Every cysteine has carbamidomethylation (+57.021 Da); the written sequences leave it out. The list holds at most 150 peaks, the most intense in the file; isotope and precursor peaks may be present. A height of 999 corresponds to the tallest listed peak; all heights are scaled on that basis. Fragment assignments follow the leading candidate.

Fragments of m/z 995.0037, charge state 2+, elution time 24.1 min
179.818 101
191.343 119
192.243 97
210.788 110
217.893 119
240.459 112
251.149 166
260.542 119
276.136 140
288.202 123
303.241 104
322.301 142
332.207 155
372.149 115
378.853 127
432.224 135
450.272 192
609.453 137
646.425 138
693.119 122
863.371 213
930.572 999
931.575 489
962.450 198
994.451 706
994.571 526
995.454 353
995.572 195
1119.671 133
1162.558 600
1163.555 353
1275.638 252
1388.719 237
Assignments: 863.37 y8, 962.45 y9, 1162.56 y11, 1275.64 y12, 1388.72 y13, 372.15 internal-NEQ, 1163.56 y11 13C
Leading candidate: TKNEQLITVVGCGGNRDK (prob. 0.90)
PTMs: only the fixed ones
Formula: C81H141N27O29S
Mass error: -9.1 ppm
Backbone bonds with an ion: 5 of 17
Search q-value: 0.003
Protein: UDP-N-acetylmuramoyl-L-alanyl-D-glutamate--2,6-diaminopimelate ligase (murE, A5FIX9)
Position in protein: 364-381
Organism: Flavobacterium johnsoniae

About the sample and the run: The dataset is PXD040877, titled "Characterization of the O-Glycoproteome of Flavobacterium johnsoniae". Derived from Flavobacterium johnsoniae UW101. Conditions of this sample: strain: UW101; material: soluble fraction; extract: SDS-PAGE gel bands, trypsin digest. Protease: trypsin. These spectra were measured on Orbitrap Fusion Lumos.